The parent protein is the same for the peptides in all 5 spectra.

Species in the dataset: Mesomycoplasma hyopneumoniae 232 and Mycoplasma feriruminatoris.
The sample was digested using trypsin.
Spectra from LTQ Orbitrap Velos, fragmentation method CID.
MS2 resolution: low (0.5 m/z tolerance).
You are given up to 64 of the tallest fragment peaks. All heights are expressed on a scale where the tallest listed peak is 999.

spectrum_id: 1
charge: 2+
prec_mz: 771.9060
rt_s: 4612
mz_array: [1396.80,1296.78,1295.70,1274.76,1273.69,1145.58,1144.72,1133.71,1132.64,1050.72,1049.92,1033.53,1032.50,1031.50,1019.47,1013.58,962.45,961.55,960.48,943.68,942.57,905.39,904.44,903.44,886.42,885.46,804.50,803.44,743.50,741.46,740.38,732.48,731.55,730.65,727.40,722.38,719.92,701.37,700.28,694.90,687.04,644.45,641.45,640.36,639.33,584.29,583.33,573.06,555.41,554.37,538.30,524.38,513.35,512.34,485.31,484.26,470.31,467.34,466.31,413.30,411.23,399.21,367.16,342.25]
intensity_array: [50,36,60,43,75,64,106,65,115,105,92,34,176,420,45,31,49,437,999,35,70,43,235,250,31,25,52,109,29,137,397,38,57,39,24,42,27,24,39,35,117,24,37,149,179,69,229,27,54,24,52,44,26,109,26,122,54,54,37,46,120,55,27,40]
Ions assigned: b4 = 399.21 | y3 = 411.23 | a5 = 484.26 | b5 = 512.34 | b5 13C = 513.35 | y4 = 524.38 | a6 = 555.41 | b6 = 583.33 | b6 13C = 584.29 | y5 = 639.33 | y12^2 = 687.04 | y6-H2O = 722.38 | y6 = 740.38 | y6 13C = 741.46 | b8 = 803.44 | b8 13C = 804.50 | y7-H2O = 885.46 | y7 = 903.44 | y8 = 960.48 | y8 13C = 961.55 | y9-H2O = 1013.58 | b10 = 1019.47 | y9 = 1031.50 | y9 13C = 1032.50 | b11 = 1132.64 | b11 13C = 1133.71 | y10 = 1144.72 | y10 13C = 1145.58 | y11 = 1273.69 | y11 13C = 1274.76 | b12 = 1295.70 | b12 13C = 1296.78 | b13 = 1396.80
Likeliest peptide: AVVELAGYTDIYTK, probability 99%

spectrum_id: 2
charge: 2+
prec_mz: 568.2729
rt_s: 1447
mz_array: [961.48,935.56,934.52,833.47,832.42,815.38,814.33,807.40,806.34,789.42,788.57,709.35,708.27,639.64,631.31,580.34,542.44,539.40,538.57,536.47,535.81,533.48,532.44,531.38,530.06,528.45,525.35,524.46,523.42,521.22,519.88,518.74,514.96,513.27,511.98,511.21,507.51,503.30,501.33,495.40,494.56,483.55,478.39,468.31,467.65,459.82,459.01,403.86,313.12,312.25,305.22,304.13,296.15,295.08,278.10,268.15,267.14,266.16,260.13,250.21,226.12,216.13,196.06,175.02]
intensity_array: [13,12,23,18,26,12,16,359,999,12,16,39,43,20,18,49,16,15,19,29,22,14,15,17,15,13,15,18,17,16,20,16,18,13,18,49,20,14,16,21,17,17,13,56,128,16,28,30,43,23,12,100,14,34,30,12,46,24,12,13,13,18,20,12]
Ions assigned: y2 = 304.13 | b3-H2O = 312.25 | b3-NH3 = 313.12 | y6^2 = 403.86 | y7^2 = 467.65 | y8^2 = 511.21 | y4 = 580.34 | y6 = 806.34 | y6 13C = 807.40 | b7 = 832.42 | b7 13C = 833.47 | y7 = 934.52 | y7 13C = 935.56
Likeliest peptide: NSKPEFEER, probability 99%

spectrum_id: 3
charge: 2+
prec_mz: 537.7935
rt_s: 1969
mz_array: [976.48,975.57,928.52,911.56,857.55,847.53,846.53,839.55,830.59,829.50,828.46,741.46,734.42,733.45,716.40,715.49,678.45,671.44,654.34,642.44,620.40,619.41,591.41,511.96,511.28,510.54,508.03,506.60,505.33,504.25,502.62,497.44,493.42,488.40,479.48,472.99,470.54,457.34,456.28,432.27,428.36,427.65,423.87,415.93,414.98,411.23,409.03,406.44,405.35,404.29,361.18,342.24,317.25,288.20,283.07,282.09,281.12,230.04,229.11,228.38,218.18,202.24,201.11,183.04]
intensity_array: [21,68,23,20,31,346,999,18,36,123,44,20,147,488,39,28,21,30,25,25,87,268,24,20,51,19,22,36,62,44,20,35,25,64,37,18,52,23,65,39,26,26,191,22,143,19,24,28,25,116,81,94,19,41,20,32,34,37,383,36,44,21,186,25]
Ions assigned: a2 or y2-NH3 = 201.11 | y2 = 218.18 | b2 = 229.11 | y3 = 317.25 | b3 = 342.24 | y4 = 404.29 | y4 13C = 405.35 | y8-H2O^2 = 414.98 | y8^2 = 423.87 | a4 = 428.36 | b4 = 456.28 | b4 13C = 457.34 | y6 = 619.41 | y6 13C = 620.40 | b6-NH3 = 654.34 | b6 = 671.44 | y7-H2O = 715.49 | y7-NH3 = 716.40 | y7 = 733.45 | y7 13C = 734.42 | b7-NH3 = 741.46 | y8-H2O = 828.46 | y8-NH3 or a8 = 829.50 | b8-H2O = 839.55 | y8 = 846.53 | y8 13C = 847.53 | b8 = 857.55 | b9 = 928.52 | y9 = 975.57 | y9 13C = 976.48
Likeliest peptide: VELNSQSVAK, probability 99%

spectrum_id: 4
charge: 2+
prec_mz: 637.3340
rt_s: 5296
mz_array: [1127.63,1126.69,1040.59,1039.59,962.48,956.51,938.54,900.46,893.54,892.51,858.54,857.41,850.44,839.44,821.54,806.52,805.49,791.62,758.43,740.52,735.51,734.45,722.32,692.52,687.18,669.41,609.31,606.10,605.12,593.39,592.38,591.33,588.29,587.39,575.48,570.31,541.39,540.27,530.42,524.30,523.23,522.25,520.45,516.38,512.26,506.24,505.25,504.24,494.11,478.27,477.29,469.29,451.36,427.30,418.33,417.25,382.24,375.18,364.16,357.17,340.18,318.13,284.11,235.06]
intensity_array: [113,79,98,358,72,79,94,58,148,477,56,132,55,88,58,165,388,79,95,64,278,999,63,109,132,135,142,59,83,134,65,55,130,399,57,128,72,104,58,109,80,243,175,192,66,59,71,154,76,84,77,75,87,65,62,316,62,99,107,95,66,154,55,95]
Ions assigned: b2 = 235.06 | y3 = 318.13 | b3-H2O = 364.16 | b3 = 382.24 | y4 = 417.25 | y4 13C = 418.33 | b4-H2O = 451.36 | b4 = 469.29 | a5 = 512.26 | y5 = 516.38 | y10^2 = 520.45 | b5-H2O = 522.25 | b5 = 540.27 | y6-NH3 = 570.31 | y6 = 587.39 | y6 13C = 588.29 | b6-H2O = 669.41 | y7 = 734.45 | y7 13C = 735.51 | b7 = 758.43 | y8 = 805.49 | y8 13C = 806.52 | b8-H2O = 839.44 | b8 = 857.41 | b8 13C = 858.54 | y9 = 892.51 | y9 13C = 893.54 | b9-H2O = 938.54 | b9 = 956.51 | y10 = 1039.59 | y10 13C = 1040.59 | y11 = 1126.69 | b11 = 1127.63
Likeliest peptide: FSFSAFAVVGNK, probability 99%

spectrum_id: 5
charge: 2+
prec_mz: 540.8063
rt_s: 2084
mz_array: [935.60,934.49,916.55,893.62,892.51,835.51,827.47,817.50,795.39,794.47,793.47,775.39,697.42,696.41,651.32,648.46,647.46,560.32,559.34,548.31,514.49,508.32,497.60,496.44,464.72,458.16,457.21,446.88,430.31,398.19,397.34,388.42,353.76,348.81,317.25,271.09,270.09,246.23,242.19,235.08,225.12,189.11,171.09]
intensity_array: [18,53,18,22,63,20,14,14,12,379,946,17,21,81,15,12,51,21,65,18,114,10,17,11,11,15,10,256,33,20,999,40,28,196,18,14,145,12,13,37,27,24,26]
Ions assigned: b2-H2O = 171.09 | b2 = 189.11 | y2 = 246.23 | b3-H2O = 270.09 | y3 = 317.25 | y6^2 = 348.81 | y7-H2O^2 = 388.42 | y7^2 = 397.34 | y4 = 430.31 | y8^2 = 446.88 | y5 = 559.34 | y5 13C = 560.32 | b6 = 651.32 | y6 = 696.41 | y6 13C = 697.42 | y7 = 793.47 | y7 13C = 794.47 | b8 = 835.51 | y8 = 892.51 | y8 13C = 893.62 | b9 = 934.49 | b9 13C = 935.60
Likeliest peptide: STVPHEIAVK, probability 99%

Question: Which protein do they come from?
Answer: Small ribosomal subunit protein uS5 (rpsE, Q601J7, Mesomycoplasma hyopneumoniae).

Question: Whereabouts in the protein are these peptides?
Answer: VELNSQSVAK (18-27), NSKPEFEER (52-60), FSFSAFAVVGNK (77-88), STVPHEIAVK (126-135), AVVELAGYTDIYTK (160-173).

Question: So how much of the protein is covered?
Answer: They cover 25% of the protein, 55 of its 216 residues.